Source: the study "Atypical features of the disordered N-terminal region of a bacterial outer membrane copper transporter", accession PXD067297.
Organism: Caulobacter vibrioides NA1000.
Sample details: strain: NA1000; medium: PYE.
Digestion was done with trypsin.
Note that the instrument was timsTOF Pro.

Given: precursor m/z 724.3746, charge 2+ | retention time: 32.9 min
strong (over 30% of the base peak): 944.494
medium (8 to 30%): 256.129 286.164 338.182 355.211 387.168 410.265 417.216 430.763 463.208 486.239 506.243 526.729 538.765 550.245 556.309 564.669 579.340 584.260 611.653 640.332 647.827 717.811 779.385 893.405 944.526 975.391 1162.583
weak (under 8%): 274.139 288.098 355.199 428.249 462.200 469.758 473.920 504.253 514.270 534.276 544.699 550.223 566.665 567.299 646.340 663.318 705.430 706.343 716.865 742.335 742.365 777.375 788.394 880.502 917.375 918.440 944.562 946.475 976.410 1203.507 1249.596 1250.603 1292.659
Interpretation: VVSSMPIALSQC[Carbamidomethyl]R, 99%
Mods: carbamidomethylation on C12 | Molecular formula: C60H106N18O19S2 | Calculated mass: 1446.7323 Da | Mass error: +1.6 ppm | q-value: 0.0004 | Taxon: Caulobacter vibrioides | Observed mass: 1446.735 Da | Stretches of unproven order: S4-M5, P6-A8, Q11-R13
Assignments: 463.208 (y3 +QC[Carbamidomethyl]R), 550.245 (y4 +S), 663.318 (y5 +L), 944.494 (y8 +PIA), 1162.583 (y10 +SM), 1249.596 (y11 +S), 504.253 (b5), 355.199 (b4-H2O), 486.239 (b5-H2O), 880.502 (b9-H2O), 256.129 (internal-VSS-H2O), 274.139 (internal-VSS), 1250.603 (y11 M+1)